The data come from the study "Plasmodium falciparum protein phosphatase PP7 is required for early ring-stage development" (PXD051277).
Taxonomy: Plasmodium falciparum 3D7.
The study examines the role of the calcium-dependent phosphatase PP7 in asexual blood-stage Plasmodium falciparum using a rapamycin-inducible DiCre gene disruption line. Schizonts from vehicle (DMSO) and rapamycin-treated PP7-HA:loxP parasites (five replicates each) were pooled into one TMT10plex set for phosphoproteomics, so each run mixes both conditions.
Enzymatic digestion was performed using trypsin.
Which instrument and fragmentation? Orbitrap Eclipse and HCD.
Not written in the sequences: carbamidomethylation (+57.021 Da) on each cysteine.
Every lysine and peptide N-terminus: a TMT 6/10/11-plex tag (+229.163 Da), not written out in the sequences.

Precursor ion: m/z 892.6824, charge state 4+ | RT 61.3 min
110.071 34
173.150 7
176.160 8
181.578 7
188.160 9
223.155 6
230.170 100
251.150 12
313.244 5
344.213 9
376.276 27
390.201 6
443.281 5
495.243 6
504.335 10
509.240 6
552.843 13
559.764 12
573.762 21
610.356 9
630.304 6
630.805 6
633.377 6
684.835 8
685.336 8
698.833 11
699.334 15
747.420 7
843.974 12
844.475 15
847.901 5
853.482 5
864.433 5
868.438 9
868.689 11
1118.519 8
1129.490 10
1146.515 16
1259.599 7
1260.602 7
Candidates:
1. CNNRNEEIHIS[Phospho]DNNLTDDKNEQK (65%)
2. CNNRNEEIHISDNNLT[Phospho]DDKNEQK (35%)
These differ only in where the modification sits.
Organism: Plasmodium falciparum
Neutral mass: 3566.700 Da
Assigned peaks for the leading candidate: H immonium (110.071), whole tag (230.170), y1 (376.276), b1 (390.201), y2 (504.335), b6++ (509.240), y5++ (552.843), b7++ (573.762), y6++ (610.356), b8++ (630.304), b8++ 13C (630.805), y3 (633.377), b9++ (698.833), b9++ 13C (699.334), y4 (747.420), a7 (1118.519), b7-NH3 (1129.490), b7 (1146.515), b8 (1259.599), b8 13C (1260.602)